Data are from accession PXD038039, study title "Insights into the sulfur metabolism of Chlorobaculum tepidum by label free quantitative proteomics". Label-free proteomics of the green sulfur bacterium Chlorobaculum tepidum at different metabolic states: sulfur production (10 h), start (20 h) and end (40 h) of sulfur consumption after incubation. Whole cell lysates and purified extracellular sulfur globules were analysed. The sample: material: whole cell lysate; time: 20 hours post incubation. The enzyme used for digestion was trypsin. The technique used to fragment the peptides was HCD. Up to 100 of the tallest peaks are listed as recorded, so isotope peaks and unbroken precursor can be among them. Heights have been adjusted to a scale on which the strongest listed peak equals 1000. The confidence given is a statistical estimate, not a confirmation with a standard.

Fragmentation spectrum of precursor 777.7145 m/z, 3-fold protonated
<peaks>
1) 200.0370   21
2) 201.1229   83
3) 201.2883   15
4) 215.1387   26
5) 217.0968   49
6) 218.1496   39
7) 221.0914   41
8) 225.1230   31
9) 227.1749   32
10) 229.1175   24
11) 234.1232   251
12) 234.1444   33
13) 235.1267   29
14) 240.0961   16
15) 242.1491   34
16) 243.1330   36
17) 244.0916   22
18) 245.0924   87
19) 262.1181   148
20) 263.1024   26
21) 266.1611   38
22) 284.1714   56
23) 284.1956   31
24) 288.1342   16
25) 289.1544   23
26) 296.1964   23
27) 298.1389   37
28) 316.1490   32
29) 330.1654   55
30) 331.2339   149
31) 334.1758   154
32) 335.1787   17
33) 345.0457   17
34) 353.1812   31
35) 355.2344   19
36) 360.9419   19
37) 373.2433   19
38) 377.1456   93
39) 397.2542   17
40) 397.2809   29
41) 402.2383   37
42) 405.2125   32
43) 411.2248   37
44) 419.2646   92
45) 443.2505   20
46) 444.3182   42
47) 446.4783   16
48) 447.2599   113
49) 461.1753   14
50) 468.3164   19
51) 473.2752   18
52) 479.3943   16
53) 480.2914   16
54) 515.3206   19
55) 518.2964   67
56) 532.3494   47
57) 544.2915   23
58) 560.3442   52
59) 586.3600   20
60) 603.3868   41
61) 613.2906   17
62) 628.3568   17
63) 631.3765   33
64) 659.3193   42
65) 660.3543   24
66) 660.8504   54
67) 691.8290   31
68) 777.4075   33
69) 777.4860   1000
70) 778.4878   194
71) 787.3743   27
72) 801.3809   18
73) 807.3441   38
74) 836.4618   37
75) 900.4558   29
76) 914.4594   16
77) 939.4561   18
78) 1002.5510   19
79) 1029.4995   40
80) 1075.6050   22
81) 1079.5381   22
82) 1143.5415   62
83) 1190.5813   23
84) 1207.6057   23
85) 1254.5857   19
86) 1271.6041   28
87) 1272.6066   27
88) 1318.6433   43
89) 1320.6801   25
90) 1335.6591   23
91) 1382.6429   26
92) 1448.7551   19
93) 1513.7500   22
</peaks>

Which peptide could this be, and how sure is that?
NFDLSIELQQNELQDM[Oxidation]IHK 0.99

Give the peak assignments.
284.1714 y2; 397.2542 y3; 544.2915 y4; 659.3193 y5; 330.1654 y5^2; 787.3743 y6; 900.4558 y7; 1029.4995 y8; 1143.5415 y9; 1271.6041 y10; 262.1181 b2; 377.1456 b3; 266.1611 y2-H2O; 480.2914 y4-CH4SO; 836.4618 y7-CH4SO; 1207.6057 y10-CH4SO; 1254.5857 y10-NH3; 1335.6591 y11-CH4SO; 1382.6429 y11-NH3; 691.8290 y11-NH3^2; 1448.7551 y12-CH4SO; 245.0924 b2-NH3; 801.3809 b7-H2O; 914.4594 b8-H2O; 234.1232 a2; 298.1389 internal DLS-H2O; 316.1490 internal DLS; 443.2505 internal LSIE; 235.1267 a2 iso1; 1272.6066 y10 iso1

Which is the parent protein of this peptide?
Beta sliding clamp (dnaN, Q8KGG7), residues 126 to 144.

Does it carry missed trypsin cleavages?
Missed sites: 0.